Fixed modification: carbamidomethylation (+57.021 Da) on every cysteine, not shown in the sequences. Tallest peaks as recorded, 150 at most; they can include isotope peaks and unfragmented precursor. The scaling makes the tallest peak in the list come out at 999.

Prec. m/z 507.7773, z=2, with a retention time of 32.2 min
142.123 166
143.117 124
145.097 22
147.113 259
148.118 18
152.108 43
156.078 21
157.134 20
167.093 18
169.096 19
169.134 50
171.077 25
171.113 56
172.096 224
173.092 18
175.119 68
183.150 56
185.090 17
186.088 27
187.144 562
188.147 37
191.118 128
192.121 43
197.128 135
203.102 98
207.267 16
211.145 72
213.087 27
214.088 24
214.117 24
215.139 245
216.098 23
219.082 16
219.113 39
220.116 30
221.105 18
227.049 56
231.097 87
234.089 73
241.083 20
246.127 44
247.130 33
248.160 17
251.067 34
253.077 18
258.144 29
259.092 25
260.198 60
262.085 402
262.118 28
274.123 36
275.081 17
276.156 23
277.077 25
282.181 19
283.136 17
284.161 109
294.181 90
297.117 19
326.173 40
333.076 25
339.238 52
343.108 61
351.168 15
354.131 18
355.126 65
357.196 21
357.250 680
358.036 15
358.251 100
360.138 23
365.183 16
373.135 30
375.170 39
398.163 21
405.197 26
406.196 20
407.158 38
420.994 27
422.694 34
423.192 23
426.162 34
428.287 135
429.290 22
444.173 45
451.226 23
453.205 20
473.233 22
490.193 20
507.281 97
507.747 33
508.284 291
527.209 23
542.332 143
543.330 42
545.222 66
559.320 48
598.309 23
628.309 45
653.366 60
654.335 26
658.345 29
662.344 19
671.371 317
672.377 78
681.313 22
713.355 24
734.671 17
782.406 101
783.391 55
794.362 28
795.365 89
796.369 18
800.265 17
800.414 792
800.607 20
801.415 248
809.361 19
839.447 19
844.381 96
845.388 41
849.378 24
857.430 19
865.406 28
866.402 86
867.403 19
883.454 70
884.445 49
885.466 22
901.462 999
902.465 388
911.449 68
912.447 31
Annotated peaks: y1 at 147.11, y2 at 260.20, y3 at 357.25, y4 at 428.29, y5 at 542.33, y6 at 671.37, y7 at 800.41, y8 at 901.46, b2 at 215.14, y3-H2O at 339.24, y6-H2O at 653.37, y7-H2O at 782.41, y7-NH3 at 783.39, y8-H2O at 883.45, b2-H2O at 197.13, b3-H2O at 326.17, a2 at 187.14, internal-AP at 169.10, internal-PL-CO at 183.15, internal-NA at 186.09, internal-TE-CO at 203.10, internal-PL at 211.15, internal-TE-H2O at 213.09, internal-TE at 231.10, internal-EE-H2O at 241.08, internal-EE at 259.09, internal-APL at 282.18, internal-EEN-H2O at 355.13, internal-TEE at 360.14, internal-EEN at 373.14, internal-EENA at 444.17, y1 iso1 at 148.12, a2 iso1 at 188.15, y3 iso1 at 358.25, y4 iso1 at 429.29, y5 iso1 at 543.33, y6 iso1 at 672.38, y7 iso1 at 801.42, y8 iso1 at 902.47
Candidates, best first:
* ITEENAPLK (firm)
PTMs: none; Molecular formula: C44H75N11O16; Error: +0.7 ppm; Share of listed intensity explained: 59%; Termini: one end was not made by the enzyme; Residues the ladder does not order: none

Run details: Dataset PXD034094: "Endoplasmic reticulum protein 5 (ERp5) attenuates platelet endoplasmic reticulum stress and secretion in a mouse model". The sample originates from Mus musculus. Sample conditions: genotype: wild type; material: platelet releasate; treatment: thrombin 0.5 U/ml; time: 5 min; sex: male. Peptides were produced with trypsin as the protease. Which instrument and fragmentation? Q Exactive HF and HCD.